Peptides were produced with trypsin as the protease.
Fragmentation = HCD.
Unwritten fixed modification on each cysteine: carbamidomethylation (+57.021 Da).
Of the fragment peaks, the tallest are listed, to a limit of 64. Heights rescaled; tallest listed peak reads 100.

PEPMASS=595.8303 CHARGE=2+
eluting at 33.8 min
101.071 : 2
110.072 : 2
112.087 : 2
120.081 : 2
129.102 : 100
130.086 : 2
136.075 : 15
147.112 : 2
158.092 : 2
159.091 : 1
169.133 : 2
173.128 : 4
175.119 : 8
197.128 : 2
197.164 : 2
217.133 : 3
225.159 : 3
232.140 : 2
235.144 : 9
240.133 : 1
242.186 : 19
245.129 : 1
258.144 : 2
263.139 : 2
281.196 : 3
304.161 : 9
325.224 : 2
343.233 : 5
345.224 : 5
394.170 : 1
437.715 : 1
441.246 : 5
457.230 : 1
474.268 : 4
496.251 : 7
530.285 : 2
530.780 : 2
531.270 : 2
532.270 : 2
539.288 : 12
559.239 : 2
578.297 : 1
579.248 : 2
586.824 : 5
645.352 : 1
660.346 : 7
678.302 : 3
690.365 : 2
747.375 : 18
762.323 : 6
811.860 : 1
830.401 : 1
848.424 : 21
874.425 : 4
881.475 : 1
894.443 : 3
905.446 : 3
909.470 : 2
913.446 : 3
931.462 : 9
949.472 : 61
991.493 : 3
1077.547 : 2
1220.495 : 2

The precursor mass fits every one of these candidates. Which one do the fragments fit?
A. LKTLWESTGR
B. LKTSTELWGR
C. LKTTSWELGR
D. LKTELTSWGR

C

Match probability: 0.99
Labelled peaks: 175.119 -> y_1, 232.140 -> y_2, 345.224 -> y_3, 474.268 -> y_4, 660.346 -> y_5, 747.375 -> y_6, 848.424 -> y_7, 949.472 -> y_8, 539.288 -> y_9^2, 242.186 -> b_2, 343.233 -> b_3, 158.092 -> y_1-NH3, 931.462 -> y_8-H2O, 530.285 -> y_9-H2O^2, 225.159 -> b_2-NH3, 325.224 -> b_3-H2O, 586.824 -> p-H2O^2, 112.087 -> imm(R-NH3), 159.091 -> imm(W)